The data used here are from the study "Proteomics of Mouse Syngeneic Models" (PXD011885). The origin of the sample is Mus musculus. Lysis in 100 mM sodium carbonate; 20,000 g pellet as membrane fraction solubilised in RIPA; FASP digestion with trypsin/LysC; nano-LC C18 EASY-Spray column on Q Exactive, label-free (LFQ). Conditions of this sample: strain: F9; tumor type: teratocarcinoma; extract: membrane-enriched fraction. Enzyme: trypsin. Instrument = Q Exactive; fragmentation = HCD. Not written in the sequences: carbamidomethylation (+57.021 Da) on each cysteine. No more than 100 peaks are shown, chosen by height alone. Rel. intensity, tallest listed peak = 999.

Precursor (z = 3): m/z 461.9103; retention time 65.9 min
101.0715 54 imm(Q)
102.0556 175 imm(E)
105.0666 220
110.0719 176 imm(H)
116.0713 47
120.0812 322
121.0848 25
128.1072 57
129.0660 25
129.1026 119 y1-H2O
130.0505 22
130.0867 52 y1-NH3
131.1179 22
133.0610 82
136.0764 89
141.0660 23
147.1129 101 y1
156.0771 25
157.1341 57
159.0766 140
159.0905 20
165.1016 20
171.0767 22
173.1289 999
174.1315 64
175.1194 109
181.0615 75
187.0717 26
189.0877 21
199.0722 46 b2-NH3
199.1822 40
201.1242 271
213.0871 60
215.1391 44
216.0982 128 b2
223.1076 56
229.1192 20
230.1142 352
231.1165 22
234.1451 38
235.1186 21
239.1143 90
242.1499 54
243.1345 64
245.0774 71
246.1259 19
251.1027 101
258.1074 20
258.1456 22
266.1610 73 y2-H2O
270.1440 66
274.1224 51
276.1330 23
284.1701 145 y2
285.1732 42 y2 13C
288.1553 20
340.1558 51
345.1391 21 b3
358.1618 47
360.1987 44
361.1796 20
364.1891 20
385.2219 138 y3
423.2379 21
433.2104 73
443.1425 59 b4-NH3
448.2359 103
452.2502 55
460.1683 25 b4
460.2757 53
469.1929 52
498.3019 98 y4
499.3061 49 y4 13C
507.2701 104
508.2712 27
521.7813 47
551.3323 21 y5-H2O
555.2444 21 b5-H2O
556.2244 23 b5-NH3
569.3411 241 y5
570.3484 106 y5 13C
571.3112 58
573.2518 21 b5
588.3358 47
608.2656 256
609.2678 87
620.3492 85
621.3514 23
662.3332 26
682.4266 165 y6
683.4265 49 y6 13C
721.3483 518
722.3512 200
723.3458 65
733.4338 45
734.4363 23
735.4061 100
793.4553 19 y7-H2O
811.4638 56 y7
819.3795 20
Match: SQEDLEIALTHK
Confidence: 0.99
Modifications: none; Molecular formula: C59H98N16O22; Error: +3.5 ppm; Species: Mus musculus; Neutral mass: 1382.709 Da